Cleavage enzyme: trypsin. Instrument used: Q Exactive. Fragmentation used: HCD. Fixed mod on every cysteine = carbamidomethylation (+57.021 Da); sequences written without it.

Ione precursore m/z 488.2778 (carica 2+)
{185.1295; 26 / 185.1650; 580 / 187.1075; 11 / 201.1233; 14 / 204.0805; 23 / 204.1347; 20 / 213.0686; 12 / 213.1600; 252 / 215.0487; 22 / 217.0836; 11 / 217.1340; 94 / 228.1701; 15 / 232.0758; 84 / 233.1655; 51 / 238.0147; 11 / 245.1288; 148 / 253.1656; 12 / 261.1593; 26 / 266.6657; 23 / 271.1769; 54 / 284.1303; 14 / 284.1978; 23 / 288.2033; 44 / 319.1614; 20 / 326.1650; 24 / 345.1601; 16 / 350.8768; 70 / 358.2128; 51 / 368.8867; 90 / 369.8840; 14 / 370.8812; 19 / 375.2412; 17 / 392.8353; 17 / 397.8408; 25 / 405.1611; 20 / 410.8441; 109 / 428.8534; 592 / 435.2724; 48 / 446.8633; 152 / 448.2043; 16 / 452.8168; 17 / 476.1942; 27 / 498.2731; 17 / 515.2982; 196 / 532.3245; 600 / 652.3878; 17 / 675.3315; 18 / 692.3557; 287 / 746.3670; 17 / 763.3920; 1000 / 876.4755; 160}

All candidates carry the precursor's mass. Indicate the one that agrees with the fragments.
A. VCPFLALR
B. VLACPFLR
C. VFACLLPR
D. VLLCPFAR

Answer: B

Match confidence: 99%
Ions assigned:
mz,ion
763.3920,y6
532.3245,y4
185.1650,a2
692.3557,y5
213.1600,b2
515.2982,y4-NH3
876.4755,y7
245.1288,PF internal
217.1340,PF-CO internal
232.0758,AC internal
271.1769,y2-NH3
358.2128,PFL internal
233.1655,FL-CO internal
435.2724,y3
288.2033,y2
476.1942,ACPF internal
185.1295,LA internal
261.1593,FL internal
266.6657,y4^2
204.0805,AC-CO internal
284.1978,b3
405.1611,CPF internal
675.3315,y5-NH3
746.3670,y6-NH3
345.1601,LAC internal